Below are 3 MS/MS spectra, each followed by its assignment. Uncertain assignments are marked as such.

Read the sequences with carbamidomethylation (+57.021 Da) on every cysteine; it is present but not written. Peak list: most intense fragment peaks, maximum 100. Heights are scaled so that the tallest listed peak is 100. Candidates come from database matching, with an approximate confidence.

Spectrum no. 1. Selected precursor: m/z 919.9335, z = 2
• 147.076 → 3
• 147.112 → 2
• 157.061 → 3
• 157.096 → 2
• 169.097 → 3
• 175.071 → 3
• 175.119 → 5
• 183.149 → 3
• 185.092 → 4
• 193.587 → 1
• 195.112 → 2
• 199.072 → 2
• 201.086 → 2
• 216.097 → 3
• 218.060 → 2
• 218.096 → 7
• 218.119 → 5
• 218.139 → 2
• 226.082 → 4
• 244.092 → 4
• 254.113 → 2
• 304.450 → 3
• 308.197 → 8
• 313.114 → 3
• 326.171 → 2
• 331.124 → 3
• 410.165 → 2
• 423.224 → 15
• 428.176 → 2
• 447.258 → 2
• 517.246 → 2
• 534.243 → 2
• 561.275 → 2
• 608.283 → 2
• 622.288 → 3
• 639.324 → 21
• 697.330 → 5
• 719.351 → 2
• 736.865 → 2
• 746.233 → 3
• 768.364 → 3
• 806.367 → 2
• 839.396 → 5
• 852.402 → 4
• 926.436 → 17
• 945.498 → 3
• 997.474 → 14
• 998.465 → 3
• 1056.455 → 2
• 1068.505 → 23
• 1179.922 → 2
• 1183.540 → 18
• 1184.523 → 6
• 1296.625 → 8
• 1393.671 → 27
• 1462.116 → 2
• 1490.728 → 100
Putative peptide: unidentified
Precursor neutral mass: 1837.852 Da

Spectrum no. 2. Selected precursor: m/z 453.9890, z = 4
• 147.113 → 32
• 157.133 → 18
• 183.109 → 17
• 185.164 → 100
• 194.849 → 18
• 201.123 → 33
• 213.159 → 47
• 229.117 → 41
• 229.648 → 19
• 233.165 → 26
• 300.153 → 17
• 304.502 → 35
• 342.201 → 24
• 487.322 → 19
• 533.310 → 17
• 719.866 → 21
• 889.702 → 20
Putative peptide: DLLDVSKTNLSVHEDK (about even, 40%)
Precursor neutral mass: 1811.927 Da
Fragment assignments: 147.113: y1; 201.123: a2; 229.117: b2; 342.201: b3

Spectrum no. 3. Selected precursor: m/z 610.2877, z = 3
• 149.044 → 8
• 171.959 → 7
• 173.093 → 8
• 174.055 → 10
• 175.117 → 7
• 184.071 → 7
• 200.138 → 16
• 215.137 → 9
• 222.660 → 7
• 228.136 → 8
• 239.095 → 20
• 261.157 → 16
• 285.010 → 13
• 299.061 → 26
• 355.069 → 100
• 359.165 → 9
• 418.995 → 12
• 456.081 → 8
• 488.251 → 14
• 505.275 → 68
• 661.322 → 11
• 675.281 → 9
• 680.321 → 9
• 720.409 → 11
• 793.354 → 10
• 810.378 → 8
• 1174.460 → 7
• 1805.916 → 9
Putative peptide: unassigned
Precursor neutral mass: 1827.841 Da

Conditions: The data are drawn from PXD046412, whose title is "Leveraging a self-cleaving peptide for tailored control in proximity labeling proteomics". The sample was sourced from Homo sapiens. The study tests a T2A self-cleaving peptide and a non-cleavable mutant as matched controls for TurboID proximity labeling, so that the protein of interest is present in both experimental and control setups. It is applied to find interactors of the glucocorticoid receptor and the SARS-CoV-2 nucleocapsid and NSP7 proteins in doxycycline-inducible human cells. Experimental condition: material: cells; extract: streptavidin pull-down of biotinylated proteins. Peptides were generated by digestion with trypsin. Instrument = Q Exactive HF. Multiply charged fragments may be listed at their singly charged m/z, since the data were charge-deconvoluted.